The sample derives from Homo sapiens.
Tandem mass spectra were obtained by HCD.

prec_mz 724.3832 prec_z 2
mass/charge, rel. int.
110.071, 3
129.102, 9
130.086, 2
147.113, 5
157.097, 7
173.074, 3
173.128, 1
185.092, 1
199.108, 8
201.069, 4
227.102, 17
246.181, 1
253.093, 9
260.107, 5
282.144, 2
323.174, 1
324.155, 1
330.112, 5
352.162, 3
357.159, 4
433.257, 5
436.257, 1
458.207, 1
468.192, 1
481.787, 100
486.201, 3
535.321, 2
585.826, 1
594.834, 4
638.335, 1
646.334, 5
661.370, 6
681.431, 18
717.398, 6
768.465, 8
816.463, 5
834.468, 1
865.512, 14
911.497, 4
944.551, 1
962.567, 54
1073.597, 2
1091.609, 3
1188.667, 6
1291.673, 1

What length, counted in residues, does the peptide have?
14 residues.

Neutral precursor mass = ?
Multiplying (m/z − 1.00728) by 2 gives a neutral mass of 1446.752 Da.

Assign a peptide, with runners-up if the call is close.
VC[Carbamidomethyl]PEPPSPGPALVK
Assignment confidence: 99%
Next best: none

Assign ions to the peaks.
y10++	481.787
y10+	962.567
y7+	681.431
internal PE	227.102
y9+	865.512
y1-H2O+	129.102
internal PE-CO	199.108
y8+	768.465
internal PS-CO	157.097
y12+	1188.667
y9++	433.257
y1+	147.113
b2+	260.107
b3+	357.159
y12++	594.834
y11+	1091.609
b4+	486.201
y11-H2O+	1073.597
internal PPS	282.144
internal PGPALV	535.321
y1-NH3+	130.086
y2+	246.181
y10-H2O+	944.551
internal PS	185.092
internal PGPAL	436.257
a4+	458.207
y12-H2O++	585.826
internal PEP	324.155
b4-H2O+	468.192
internal PGPA	323.174

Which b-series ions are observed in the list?
b2, b3 and b4.

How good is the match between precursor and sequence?
With a calculated m/z of 724.3843, the error comes to -1.5 ppm.